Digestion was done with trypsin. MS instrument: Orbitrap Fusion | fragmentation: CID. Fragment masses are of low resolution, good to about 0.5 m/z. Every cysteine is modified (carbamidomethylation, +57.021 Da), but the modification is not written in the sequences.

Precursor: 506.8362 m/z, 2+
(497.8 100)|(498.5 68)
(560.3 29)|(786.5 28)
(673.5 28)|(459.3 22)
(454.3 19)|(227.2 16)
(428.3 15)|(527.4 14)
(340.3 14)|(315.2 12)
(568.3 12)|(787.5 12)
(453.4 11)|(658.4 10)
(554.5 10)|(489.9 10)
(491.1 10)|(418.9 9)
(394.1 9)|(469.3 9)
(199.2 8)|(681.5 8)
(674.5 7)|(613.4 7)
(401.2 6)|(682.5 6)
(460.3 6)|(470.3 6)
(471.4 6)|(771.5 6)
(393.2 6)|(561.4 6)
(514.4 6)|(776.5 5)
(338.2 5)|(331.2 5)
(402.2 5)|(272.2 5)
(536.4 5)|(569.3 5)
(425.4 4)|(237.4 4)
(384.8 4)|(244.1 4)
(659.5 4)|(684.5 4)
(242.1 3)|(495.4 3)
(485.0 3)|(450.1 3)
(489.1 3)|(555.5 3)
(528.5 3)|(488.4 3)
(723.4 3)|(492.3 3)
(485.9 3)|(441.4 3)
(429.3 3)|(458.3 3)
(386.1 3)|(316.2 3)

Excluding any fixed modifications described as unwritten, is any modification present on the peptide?
Modifications to report: none.

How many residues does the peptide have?
Peptide length = 10 residues.

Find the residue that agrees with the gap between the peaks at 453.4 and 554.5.
Spacing 101.1 -> threonine (T), residue mass 101.0.

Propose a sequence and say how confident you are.
* LLILTGAGVR | 99%

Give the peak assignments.
497.8 -> precursor-18(2+), 560.3 -> y6, 786.5 -> y8, 673.5 -> y7, 459.3 -> y5, 227.2 -> b2, 340.3 -> b3, 787.5 -> y8 M+1, 453.4 -> b4, 554.5 -> b5, 199.2 -> a2, 674.5 -> y7 M+1, 460.3 -> y5 M+1, 561.4 -> y6 M+1, 331.2 -> y3, 402.2 -> y4, 536.4 -> b5-18, 425.4 -> a4, 555.5 -> b5 M+1